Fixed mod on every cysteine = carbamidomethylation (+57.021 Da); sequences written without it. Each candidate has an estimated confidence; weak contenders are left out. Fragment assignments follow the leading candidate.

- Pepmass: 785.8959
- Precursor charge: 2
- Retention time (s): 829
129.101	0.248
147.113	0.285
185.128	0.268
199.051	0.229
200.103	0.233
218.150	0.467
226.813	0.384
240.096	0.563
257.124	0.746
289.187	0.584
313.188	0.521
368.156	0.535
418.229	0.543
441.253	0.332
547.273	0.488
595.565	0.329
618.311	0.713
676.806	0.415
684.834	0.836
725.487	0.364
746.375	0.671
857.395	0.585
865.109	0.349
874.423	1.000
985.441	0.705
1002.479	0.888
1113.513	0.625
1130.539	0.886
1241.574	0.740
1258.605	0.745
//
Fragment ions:
874.423 y8
1002.479 y9
1130.539 y10
684.834 y12-H2O++
257.124 int. QQ
1258.605 y11
1241.574 y11-NH3
618.311 y6
746.375 y7
1113.513 y10-NH3
857.395 y8-NH3
289.187 y3
418.229 y4
313.188 b3
547.273 y5
218.150 y2
441.253 b4
147.113 y1
185.128 b2
129.101 y1-H2O
200.103 int. AQ
Rank 1: LAQQQQQQAEEAAK
Est. probability: 0.99
Other contenders: none
PTMs: none | Elemental formula: C64H107N21O25 | Theoretical neutral mass: 1569.7747 Da | Mass error: +1.6 ppm | Intensity explained: 76% | Backbone bonds with an ion: 12 of 13 | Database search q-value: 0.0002 | Stretches of unproven order: L1-A2

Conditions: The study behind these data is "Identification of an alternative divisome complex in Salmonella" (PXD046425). Source organism: Salmonella enterica subsp. enterica serovar Typhimurium str. SL1344. Sample details: strain: SL1344; material: membrane protein pull-down; genotype: deletion of PBP3SAL; medium: LB pH 4.6; time: mid-exponential phase; extract: NP-40 solubilised membrane proteins. Enzyme used for proteolysis: trypsin. Which instrument? Orbitrap Exploris 240.